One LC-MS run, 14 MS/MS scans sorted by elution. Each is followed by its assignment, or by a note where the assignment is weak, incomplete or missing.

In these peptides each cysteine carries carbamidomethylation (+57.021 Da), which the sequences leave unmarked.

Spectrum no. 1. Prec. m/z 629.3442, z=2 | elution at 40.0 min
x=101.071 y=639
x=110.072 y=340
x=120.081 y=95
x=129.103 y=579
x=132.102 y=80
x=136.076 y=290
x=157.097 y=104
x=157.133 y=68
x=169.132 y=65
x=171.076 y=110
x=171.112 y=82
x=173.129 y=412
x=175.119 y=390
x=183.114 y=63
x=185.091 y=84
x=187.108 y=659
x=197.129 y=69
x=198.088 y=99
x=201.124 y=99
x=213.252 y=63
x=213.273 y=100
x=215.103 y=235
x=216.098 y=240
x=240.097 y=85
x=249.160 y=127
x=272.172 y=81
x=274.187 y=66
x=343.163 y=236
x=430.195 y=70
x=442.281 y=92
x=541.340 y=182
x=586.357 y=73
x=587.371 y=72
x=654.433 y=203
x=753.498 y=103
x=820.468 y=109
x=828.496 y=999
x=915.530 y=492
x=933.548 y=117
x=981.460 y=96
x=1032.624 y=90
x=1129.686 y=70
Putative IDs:
  DVQSPGSTVLVR (90%)
PTMs: none
Molecular formula: C53H92N16O19
Neutral mass: 1256.674 Da
Identified fragments:
* 175.119 = y1
* 274.187 = y2
* 828.496 = y8
* 915.530 = y9
* 215.103 = b2
* 343.163 = b3
* 430.195 = b4
* 187.108 = a2
* 101.071 = Imm-Q

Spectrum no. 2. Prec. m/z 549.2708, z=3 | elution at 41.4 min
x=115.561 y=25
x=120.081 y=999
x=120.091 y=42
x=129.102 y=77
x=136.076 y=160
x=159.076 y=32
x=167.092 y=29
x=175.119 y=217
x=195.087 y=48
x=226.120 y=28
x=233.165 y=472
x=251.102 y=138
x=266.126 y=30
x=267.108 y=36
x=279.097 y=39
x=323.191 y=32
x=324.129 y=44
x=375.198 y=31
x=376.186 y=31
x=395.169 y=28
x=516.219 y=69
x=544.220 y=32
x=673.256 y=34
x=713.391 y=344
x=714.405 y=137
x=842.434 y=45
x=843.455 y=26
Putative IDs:
  FIDYAGHEPQLAER (90%)
PTMs: none
Molecular formula: C74H108N20O23
Neutral mass: 1644.791 Da
Identified fragments:
* 175.119 = y1
* 375.198 = y3
* 713.391 = y6
* 842.434 = y7
* 376.186 = b3
* 233.165 = a2
* 167.092 = internal GH-CO
* 195.087 = internal GH
* 226.120 = internal PQ
* 251.102 = internal DY-CO
* 266.126 = internal AGH
* 267.108 = internal HE
* 279.097 = internal DY
* 324.129 = internal GHE
* 395.169 = internal AGHE
* 120.081 = Imm-F
* 136.076 = Imm-Y

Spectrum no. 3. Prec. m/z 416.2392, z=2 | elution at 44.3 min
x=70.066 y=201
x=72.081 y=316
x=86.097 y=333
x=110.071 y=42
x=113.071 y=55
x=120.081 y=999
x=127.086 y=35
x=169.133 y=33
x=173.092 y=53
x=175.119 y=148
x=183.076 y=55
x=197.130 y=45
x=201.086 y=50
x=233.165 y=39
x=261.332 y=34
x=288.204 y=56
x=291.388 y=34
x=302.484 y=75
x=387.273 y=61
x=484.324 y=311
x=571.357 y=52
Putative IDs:
  EAFPVIR (99%)
PTMs: none
Molecular formula: C39H62N10O10
Neutral mass: 830.464 Da
Identified fragments:
* 175.119 = y1
* 288.204 = y2
* 387.273 = y3
* 484.324 = y4
* 201.086 = b2
* 183.076 = b2-H2O
* 173.092 = a2
* 169.133 = internal PV-CO
* 197.130 = internal PV
* 70.066 = Imm-P
* 72.081 = Imm-V
* 86.097 = Imm-L/I
* 120.081 = Imm-F

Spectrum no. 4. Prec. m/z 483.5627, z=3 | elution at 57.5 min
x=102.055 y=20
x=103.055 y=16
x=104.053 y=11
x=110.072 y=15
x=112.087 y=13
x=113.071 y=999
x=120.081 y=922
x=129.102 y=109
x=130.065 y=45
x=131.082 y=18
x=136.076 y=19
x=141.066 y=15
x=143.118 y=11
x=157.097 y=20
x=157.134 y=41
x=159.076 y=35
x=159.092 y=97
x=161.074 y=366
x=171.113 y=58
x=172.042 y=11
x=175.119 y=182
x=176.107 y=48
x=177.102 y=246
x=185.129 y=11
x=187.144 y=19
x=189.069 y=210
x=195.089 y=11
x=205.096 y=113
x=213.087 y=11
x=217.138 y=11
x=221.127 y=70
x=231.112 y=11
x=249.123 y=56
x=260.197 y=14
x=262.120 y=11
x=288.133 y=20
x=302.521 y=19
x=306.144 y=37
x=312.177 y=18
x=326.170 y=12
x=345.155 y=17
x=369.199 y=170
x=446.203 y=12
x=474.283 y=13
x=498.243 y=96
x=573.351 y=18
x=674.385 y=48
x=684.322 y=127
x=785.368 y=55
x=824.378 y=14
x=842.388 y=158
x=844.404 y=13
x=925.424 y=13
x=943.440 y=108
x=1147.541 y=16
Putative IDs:
  GMLGFTGTWEGHR (99%)
PTMs: none
Molecular formula: C64H93N19O18S
From protein: Uridine phosphorylase (deoD, A0A4Y4B700)
Residues: 55-67
Neutral mass: 1447.666 Da
Identified fragments:
* 175.119 = y1
* 312.177 = y2
* 369.199 = y3
* 498.243 = y4
* 684.322 = y5
* 785.368 = y6
* 842.388 = y7
* 943.440 = y8
* 1147.541 = y10
* 189.069 = b2
* 824.378 = y7-H2O
* 925.424 = y8-H2O
* 161.074 = a2
* 131.082 = internal TG-CO
* 141.066 = internal TG-H2O
* 143.118 = internal LG-CO
* 159.076 = internal TG
* 171.113 = internal LG
* 177.102 = internal GF-CO
* 195.089 = internal GH
* 205.096 = internal GF
* 221.127 = internal FT-CO
* 231.112 = internal FT-H2O
* 249.123 = internal FT
* 288.133 = internal TW
* 306.144 = internal GFT
* 345.155 = internal GTW
* 446.203 = internal TGTW
* 102.055 = Imm-E
* 104.053 = Imm-M
* 110.072 = Imm-H
* 112.087 = Imm-R-NH3
* 120.081 = Imm-F
* 159.092 = Imm-W

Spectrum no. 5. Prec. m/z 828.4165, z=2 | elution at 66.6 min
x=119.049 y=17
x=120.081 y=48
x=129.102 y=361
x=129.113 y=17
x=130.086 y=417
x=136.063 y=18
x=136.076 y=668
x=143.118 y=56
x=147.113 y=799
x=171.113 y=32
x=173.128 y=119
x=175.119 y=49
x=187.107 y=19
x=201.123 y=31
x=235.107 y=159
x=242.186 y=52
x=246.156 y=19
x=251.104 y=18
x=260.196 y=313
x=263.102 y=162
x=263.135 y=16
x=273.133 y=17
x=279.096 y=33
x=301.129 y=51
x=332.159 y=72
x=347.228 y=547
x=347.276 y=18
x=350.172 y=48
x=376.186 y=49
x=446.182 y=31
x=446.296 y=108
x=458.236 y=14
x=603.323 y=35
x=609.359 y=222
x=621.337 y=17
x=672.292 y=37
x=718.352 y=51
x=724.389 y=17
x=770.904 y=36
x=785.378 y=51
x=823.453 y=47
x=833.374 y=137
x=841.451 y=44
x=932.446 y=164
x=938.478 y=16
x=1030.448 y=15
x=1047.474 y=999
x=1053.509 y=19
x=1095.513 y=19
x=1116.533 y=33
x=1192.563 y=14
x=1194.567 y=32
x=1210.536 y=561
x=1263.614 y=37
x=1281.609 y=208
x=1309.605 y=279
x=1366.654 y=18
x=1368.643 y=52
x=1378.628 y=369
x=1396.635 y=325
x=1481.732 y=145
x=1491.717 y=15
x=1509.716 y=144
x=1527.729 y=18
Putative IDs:
  DFLARDDVDYVSIK (99%)
PTMs: none
Molecular formula: C74H114N18O25
Neutral mass: 1654.818 Da
Identified fragments:
* 147.113 = y1
* 260.196 = y2
* 347.228 = y3
* 446.296 = y4
* 609.359 = y5
* 724.389 = y6
* 823.453 = y7
* 938.478 = y8
* 1053.509 = y9
* 770.904 = y13^2
* 263.102 = b2
* 376.186 = b3
* 603.323 = b5
* 718.352 = b6
* 833.374 = b7
* 932.446 = b8
* 1047.474 = b9
* 1210.536 = b10
* 1309.605 = b11
* 1396.635 = b12
* 1509.716 = b13
* 129.102 = y1-H2O
* 130.086 = y1-NH3
* 242.186 = y2-H2O
* 1263.614 = y11-NH3
* 1030.448 = b9-NH3
* 1378.628 = b12-H2O
* 1491.717 = b13-H2O
* 235.107 = a2
* 1281.609 = a11
* 1368.643 = a12
* 1481.732 = a13
* 173.128 = internal SI-CO
* 187.107 = internal VS
* 201.123 = internal SI
* 251.104 = internal DY-CO
* 279.096 = internal DY
* 332.159 = internal YVS-H2O
* 350.172 = internal YVS
* 120.081 = Imm-F
* 129.113 = Imm-R
* 136.076 = Imm-Y

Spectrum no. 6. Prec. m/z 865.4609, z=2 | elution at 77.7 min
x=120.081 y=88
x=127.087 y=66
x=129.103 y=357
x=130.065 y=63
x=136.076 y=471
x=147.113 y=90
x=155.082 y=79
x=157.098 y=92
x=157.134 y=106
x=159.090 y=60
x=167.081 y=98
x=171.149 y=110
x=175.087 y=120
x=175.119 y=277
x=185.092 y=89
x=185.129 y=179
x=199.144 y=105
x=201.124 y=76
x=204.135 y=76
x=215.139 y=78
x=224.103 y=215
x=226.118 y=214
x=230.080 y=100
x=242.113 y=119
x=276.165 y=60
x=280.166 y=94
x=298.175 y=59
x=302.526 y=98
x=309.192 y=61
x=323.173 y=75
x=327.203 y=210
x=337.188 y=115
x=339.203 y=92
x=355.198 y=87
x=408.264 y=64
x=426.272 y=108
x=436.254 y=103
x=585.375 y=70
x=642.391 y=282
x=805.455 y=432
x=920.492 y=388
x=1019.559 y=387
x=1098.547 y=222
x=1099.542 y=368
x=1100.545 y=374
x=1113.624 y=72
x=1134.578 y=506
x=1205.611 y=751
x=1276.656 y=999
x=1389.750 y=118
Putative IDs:
  VGPSLAADVDYGPLVTR (99%)
PTMs: none
Molecular formula: C77H124N20O25
Neutral mass: 1728.907 Da
Identified fragments:
* 175.119 = y1
* 276.165 = y2
* 585.375 = y5
* 642.391 = y6
* 805.455 = y7
* 920.492 = y8
* 1019.559 = y9
* 1134.578 = y10
* 1205.611 = y11
* 1276.656 = y12
* 1389.750 = y13
* 157.098 = b2
* 323.173 = b4-H2O
* 436.254 = b5-H2O
* 129.103 = a2
* 127.087 = internal GP-CO
* 155.082 = internal GP
* 157.134 = internal LA-CO
* 167.081 = internal PS-H2O
* 185.092 = internal PS
* 185.129 = internal LA
* 201.124 = internal SL
* 224.103 = internal GPS-H2O
* 242.113 = internal GPS
* 280.166 = internal PSL-H2O
* 298.175 = internal PSL
* 355.198 = internal GPSL
* 136.076 = Imm-Y

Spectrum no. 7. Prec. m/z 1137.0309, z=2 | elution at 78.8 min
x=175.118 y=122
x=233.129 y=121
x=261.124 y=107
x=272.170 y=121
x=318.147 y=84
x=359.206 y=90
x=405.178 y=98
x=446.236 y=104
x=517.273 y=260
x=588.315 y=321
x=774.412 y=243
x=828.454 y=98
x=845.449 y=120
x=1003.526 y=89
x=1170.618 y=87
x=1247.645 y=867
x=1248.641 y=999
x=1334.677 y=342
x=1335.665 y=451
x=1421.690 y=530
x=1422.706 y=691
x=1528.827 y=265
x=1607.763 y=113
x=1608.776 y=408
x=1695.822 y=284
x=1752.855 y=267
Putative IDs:
  SSSPYGSWSSPFSAASVAASSPR (99%)
PTMs: none
Molecular formula: C99H145N27O35
Neutral mass: 2272.047 Da
Identified fragments:
* 175.118 = y1
* 272.170 = y2
* 359.206 = y3
* 446.236 = y4
* 517.273 = y5
* 588.315 = y6
* 774.412 = y8
* 845.449 = y9
* 1003.526 = y11
* 1247.645 = y13
* 1334.677 = y14
* 1421.690 = y15
* 1607.763 = y16
* 233.129 = internal PY-CO
* 261.124 = internal PY
* 318.147 = internal PYG
* 405.178 = internal SPYG
* 1248.641 = y13 isotope

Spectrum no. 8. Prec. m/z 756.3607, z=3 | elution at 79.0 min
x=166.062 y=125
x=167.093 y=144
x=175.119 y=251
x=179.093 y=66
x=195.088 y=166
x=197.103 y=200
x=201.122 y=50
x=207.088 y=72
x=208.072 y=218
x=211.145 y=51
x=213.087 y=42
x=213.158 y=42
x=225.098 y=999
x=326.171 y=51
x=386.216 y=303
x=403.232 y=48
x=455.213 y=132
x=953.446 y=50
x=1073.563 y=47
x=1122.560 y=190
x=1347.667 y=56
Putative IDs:
  SHPDLEIESHGLTFWDLDR (60%)
Neutral mass: 2266.060 Da
Identified fragments:
* 175.119 = y1
* 403.232 = y3
* 1122.560 = y9
* 225.098 = b2
* 207.088 = b2-H2O
* 197.103 = a2
* 167.093 = internal HG-CO
* 195.088 = internal HG
* 213.087 = internal PD
* 326.171 = internal PDL
* 455.213 = internal PDLE

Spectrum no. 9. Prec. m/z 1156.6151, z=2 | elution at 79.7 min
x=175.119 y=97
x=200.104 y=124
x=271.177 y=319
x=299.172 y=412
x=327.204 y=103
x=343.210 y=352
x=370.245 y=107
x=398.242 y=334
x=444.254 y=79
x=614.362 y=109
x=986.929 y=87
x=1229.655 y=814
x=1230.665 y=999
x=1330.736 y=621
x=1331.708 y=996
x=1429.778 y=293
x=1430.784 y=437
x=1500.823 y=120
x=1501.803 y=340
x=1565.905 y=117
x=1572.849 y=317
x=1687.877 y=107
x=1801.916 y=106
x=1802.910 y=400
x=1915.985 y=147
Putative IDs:
  AAGVVIDDAAVTPQYVQGLTPAR (50%)
  AAGVVIDDAAVTPQYVQGITPAR (50%)
I/L variants: identical fragment masses.
Neutral mass: 2311.216 Da
Identified fragments (top candidate):
* 175.119 = y1
* 343.210 = y3
* 444.254 = y4
* 614.362 = y6
* 1429.778 = y13
* 1500.823 = y14
* 1801.916 = y17
* 200.104 = b3
* 299.172 = b4
* 398.242 = b5
* 271.177 = a4
* 370.245 = a5
* 327.204 = internal AGVV
* 1430.784 = y13 isotope

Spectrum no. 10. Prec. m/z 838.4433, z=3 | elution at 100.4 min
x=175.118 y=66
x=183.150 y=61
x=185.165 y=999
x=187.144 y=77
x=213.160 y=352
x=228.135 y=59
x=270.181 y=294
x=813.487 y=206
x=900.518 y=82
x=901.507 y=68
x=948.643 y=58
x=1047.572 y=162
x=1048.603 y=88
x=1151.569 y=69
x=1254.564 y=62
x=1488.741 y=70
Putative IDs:
  IVGAWNTQRPDLDFSPLEVLSR (90%)
PTMs: none
Molecular formula: C113H177N31O34
Neutral mass: 2512.308 Da
Identified fragments:
* 175.118 = y1
* 813.487 = y7
* 900.518 = y8
* 1047.572 = y9
* 213.160 = b2
* 270.181 = b3
* 185.165 = a2
* 228.135 = internal VGA

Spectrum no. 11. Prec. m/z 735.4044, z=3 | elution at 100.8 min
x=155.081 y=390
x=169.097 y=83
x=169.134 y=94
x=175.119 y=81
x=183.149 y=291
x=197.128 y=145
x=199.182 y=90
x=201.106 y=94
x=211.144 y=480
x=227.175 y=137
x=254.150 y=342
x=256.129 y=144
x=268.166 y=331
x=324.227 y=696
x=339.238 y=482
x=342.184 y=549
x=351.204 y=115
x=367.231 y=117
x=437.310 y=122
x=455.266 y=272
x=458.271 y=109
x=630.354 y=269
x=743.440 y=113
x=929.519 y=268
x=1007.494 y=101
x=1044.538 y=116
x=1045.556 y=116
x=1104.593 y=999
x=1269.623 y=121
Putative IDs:
  MPLLIPASLSHDWLTAPVSR (60%)
  MPLLLPASLSHDWLTAPVSR (30%)
I/L variants: identical fragment masses.
Neutral mass: 2203.191 Da
Identified fragments (top candidate):
* 175.119 = y1
* 458.271 = y4
* 630.354 = y6
* 743.440 = y7
* 929.519 = y8
* 1044.538 = y9
* 342.184 = b3
* 455.266 = b4
* 201.106 = a2
* 256.129 = internal PAS
* 268.166 = internal APV
* 324.227 = internal PLL
* 437.310 = internal PLLI

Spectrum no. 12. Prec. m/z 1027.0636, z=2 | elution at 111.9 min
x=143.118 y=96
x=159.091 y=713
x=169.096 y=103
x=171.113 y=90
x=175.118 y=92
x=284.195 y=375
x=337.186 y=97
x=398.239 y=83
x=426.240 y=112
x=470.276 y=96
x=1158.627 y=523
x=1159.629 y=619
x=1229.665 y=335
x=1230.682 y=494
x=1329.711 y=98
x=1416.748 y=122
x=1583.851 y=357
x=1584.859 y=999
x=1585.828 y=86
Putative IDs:
  GLIWPASVAPFDVQVVAAGR (90%)
PTMs: none
Molecular formula: C96H149N25O25
From protein: Proline--tRNA ligase (NMQ05_10590, A0ACD4B1R3)
Residues: 482-501
Neutral mass: 2052.113 Da
Identified fragments:
* 175.118 = y1
* 1158.627 = y11
* 1229.665 = y12
* 1583.851 = y16
* 171.113 = b2
* 284.195 = b3
* 470.276 = b4
* 143.118 = a2
* 169.096 = internal PA
* 398.239 = internal QVVA
* 159.091 = Imm-W
* 1159.629 = y11 isotope

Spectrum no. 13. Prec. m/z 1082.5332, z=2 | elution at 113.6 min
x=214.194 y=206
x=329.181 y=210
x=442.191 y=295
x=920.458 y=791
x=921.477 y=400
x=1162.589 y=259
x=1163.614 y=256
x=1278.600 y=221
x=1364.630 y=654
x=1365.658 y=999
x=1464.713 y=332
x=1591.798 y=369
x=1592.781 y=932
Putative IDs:
  DSGISLGAVSDLEPYWEAVR (60%)
Neutral mass: 2163.052 Da
Identified fragments:
* 920.458 = y7
* 1162.589 = y9
* 1364.630 = y11
* 1591.798 = y14
* 442.191 = b5-H2O
* 329.181 = internal SLGA

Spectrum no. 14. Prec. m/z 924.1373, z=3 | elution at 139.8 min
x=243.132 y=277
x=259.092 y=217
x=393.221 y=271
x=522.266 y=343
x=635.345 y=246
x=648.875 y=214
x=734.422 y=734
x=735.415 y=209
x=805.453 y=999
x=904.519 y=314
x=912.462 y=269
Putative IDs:
  TGPLGPNQFPIDEEELEVAVIEAFR (90%)
PTMs: none
Molecular formula: C125H192N30O41
Neutral mass: 2769.390 Da
Identified fragments:
* 393.221 = y3
* 522.266 = y4
* 635.345 = y5
* 734.422 = y6
* 805.453 = y7
* 904.519 = y8
* 912.462 = b9
* 243.132 = internal EL
* 259.092 = internal EE

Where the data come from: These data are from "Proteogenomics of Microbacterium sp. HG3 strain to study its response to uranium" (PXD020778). The sample analysed here came from Microbacterium sp. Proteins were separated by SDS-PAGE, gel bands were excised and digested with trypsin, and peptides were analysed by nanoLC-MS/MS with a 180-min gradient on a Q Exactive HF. The sample: strain: HG3. Protease for the digest: trypsin. MS used: Q Exactive HF.